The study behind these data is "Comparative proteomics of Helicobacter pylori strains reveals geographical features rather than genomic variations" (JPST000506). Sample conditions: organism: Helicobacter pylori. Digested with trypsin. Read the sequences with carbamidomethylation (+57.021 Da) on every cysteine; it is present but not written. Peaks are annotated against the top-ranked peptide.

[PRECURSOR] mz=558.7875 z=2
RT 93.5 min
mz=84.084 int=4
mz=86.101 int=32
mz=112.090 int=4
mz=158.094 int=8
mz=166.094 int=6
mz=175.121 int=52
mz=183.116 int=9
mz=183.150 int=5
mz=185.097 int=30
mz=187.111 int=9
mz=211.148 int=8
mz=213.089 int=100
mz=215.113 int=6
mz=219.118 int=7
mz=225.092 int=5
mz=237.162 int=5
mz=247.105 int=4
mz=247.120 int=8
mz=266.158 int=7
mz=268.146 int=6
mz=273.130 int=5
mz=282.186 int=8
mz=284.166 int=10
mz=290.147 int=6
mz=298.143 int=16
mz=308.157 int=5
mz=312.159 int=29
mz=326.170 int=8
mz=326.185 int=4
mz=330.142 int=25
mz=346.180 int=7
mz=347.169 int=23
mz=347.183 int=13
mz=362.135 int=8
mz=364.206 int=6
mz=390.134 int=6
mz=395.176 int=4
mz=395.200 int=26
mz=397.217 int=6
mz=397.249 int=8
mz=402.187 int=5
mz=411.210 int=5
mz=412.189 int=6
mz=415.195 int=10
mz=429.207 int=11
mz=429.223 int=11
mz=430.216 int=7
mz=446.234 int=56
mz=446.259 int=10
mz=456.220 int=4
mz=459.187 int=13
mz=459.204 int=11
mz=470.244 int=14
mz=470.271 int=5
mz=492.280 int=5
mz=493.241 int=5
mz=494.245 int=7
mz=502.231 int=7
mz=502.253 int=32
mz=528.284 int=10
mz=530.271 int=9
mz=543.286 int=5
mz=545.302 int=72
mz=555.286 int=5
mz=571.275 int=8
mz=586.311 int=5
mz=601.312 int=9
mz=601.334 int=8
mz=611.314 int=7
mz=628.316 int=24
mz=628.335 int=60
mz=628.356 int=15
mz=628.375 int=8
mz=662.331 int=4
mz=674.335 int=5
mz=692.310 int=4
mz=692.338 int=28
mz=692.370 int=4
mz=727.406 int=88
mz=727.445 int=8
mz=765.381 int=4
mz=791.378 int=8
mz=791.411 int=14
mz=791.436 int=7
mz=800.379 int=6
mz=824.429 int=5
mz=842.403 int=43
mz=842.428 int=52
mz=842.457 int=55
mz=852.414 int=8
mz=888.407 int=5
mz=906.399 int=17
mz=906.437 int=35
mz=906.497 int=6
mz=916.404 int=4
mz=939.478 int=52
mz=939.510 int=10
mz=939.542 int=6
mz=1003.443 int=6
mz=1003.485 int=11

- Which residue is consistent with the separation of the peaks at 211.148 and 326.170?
  Gap 115.022: aspartate (D), residue mass 115.027.

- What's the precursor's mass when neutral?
  In daltons, 1115.560, from (m/z − 1.00728) × 2.

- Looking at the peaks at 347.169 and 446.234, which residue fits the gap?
  Observed 99.065, residue mass 99.068, matched to valine (V).

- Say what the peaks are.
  {"y1 +R": 175.121, "y2 +D": 290.147, "y3 +G": 347.169, "y4 +V": 446.234, "y5 +V": 545.302, "y6 +M[Oxidation]": 692.338, "y7 +V": 791.411, "y8 +D": 906.437, "y9 +P": 1003.485, "y9^2+": 502.253, "b2 +IP": 211.148, "b3 +D": 326.170, "y1-17": 158.094, "y3-17": 330.142, "y4-17": 429.207, "y5-17": 528.284, "y6-18": 674.335, "y8-18": 888.407, "y9-18^2+": 493.241, "b3-18": 308.157, "a2": 183.150, "int(PDV)": 312.159, "int(VM[Oxidation]V)": 346.180}

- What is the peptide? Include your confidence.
  IPDVM[Oxidation]VVGDR
Estimated confidence: very strong, 99%
Not ruled out: none close

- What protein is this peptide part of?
  Cysteine desulfurase IscS (iscS, O25008, Helicobacter pylori), residues 282 to 291.

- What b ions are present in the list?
  b2 and b3.

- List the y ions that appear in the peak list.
  y1, y2, y3, y4, y5, y6, y7, y8 and y9.